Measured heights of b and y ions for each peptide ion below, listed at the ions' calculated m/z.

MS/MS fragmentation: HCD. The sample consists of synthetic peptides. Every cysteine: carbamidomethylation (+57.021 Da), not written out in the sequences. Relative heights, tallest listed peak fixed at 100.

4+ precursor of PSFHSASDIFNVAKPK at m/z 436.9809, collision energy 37
• 147.113  28 y1
• 185.092  6 b2
• 235.113  14 b4++
• 244.166  100 y2
• 278.629  8 b5++
• 314.148  7 b6++
• 372.261  12 y3
• 415.177  77 b8++
• 443.298  33 y4
• 469.219  11 b4
• 471.719  4 b9++
• 542.366  11 y5
• 556.251  6 b5
• 627.289  6 b6
• 656.409  11 y6
• 803.477  4 y7
• 829.348  67 b8
• 942.432  19 b9

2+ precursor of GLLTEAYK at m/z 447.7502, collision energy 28
• 147.113  22 y1
• 171.113  33 b2
• 310.176  5 y2
• 362.697  15 y6++
• 381.213  9 y3
• 510.256  16 y4
• 611.304  71 y5
• 724.388  100 y6

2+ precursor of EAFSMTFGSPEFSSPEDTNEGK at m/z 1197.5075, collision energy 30
• 147.113  2 y1
• 201.087  16 b2
• 204.134  14 y2
• 333.177  6 y3
• 348.155  15 b3
• 435.187  11 b4
• 447.220  14 y4
• 548.267  27 y5
• 566.228  6 b5
• 663.294  22 y6
• 667.276  10 b6
• 718.812  6 y13++
• 792.337  5 y7
• 814.344  3 b7
• 871.365  14 b8
• 889.390  100 y8
• 958.398  7 b9
• 976.422  36 y9
• 1063.454  31 y10
• 1210.522  19 y11
• 1339.565  3 y12
• 1418.593  8 b13
• 1436.618  76 y13
• 1523.650  12 y14
• 1580.671  25 y15
• 1727.740  7 y16
• 1828.787  3 y17

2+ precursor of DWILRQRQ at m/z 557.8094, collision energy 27
• 147.076  12 y1
• 302.114  11 b2
• 303.178  1 y2
• 350.714  1 y5++
• 407.256  1 y6++
• 415.198  4 b3
• 431.236  3 y3
• 484.775  13 b7++
• 500.296  100 y7++
• 684.383  3 b5
• 812.441  1 b6

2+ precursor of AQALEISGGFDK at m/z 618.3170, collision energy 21
• 147.113  3 y1
• 200.103  89 b2
• 262.140  4 y2
• 271.140  57 b3
• 384.224  21 b4
• 409.208  2 y3
• 426.709  1 y8++
• 466.230  2 y4
• 483.251  1 y9++
• 513.267  18 b5
• 518.769  4 y10++
• 523.251  16 y5
• 582.798  8 y11++
• 610.283  44 y6
• 626.351  12 b6
• 713.383  5 b7
• 723.367  34 y7
• 770.404  1 b8
• 827.426  1 b9
• 852.410  55 y8
• 965.494  43 y9
• 974.494  2 b10
• 1036.531  100 y10
• 1089.521  2 b11

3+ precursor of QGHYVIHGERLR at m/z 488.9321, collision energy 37
• 175.119  25 y1
• 186.087  2 b2
• 222.656  4 y3++
• 243.608  1 b4++
• 287.177  1 y4++
• 288.203  11 y2
• 315.688  8 y5++
• 323.146  5 b3
• 384.217  39 y6++
• 440.759  36 y7++
• 444.304  5 y3
• 486.210  2 b4
• 490.293  57 y8++
• 571.825  100 y9++
• 573.347  1 y4
• 585.278  1 b5
• 630.368  16 y5
• 640.355  18 y10++
• 645.839  1 b11++
• 668.865  7 y11++
• 767.427  10 y6
• 880.511  4 y7
• 979.580  2 y8

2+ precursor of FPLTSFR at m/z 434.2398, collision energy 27
• 175.119  2 y1
• 245.128  12 b2
• 322.187  1 y2
• 358.213  2 b3
• 360.706  100 y6++
• 409.219  8 y3
• 459.260  1 b4
• 510.267  48 y4
• 623.351  59 y5
• 720.404  26 y6

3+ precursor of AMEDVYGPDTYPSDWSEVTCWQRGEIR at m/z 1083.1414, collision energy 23
• 175.119  2 y1
• 203.085  17 b2
• 288.203  6 y2
• 332.127  9 b3
• 447.154  45 b4
• 474.267  1 y4
• 546.223  60 b5
• 652.830  2 y10++
• 709.286  31 b6
• 717.351  1 y11++
• 760.867  1 y12++
• 766.308  20 b7
• 853.907  13 y13++
• 911.420  1 y14++
• 954.937  1 y15++
• 978.387  1 b9
• 1003.463  37 y16++
• 1079.435  3 b10
• 1084.995  11 y17++
• 1135.518  15 y18++
• 1193.032  3 y19++
• 1241.558  62 y20++
• 1270.069  100 y21++
• 1351.601  56 y22++
• 1401.135  4 y23++
• 1458.648  4 y24++
• 1523.170  1 y25++
• 1706.807  1 y13

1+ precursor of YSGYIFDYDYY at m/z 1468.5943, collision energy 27
• 251.103  9 b2
• 308.124  34 b3
• 345.145  9 y2
• 460.171  4 y3
• 471.187  64 b4
• 584.271  67 b5
• 623.235  9 y4
• 731.340  43 b6
• 738.262  4 y5
• 846.367  100 b7
• 885.330  35 y6
• 998.414  15 y7
• 1009.430  42 b8
• 1124.457  96 b9
• 1218.499  4 y9
• 1287.520  40 b10
• 1305.531  3 y10

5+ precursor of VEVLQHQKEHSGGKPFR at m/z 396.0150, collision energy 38
• 175.119  87 y1
• 202.124  9 y5+++
• 210.124  27 y3++
• 229.118  15 b2
• 322.187  34 y2
• 374.709  13 y7++
• 419.240  100 y3
• 443.238  13 y8++
• 469.913  6 y12+++
• 571.807  9 y10++
• 604.357  16 y5
• 661.378  34 y6
• 748.410  48 y7
• 885.469  17 y8
• 1014.512  8 y9
• 1142.607  8 y10

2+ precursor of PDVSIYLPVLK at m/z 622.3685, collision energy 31
• 147.113  10 y1
• 213.087  100 b2
• 260.197  13 y2
• 312.155  45 b3
• 359.265  2 y3
• 399.187  21 b4
• 456.318  62 y4
• 512.271  5 b5
• 569.402  16 y5
• 675.335  6 b6
• 732.465  51 y6
• 788.419  5 b7
• 845.549  24 y7
• 885.472  1 b8
• 932.582  63 y8
• 984.540  3 b9
• 1031.650  28 y9
• 1097.624  1 b10
• 1146.677  23 y10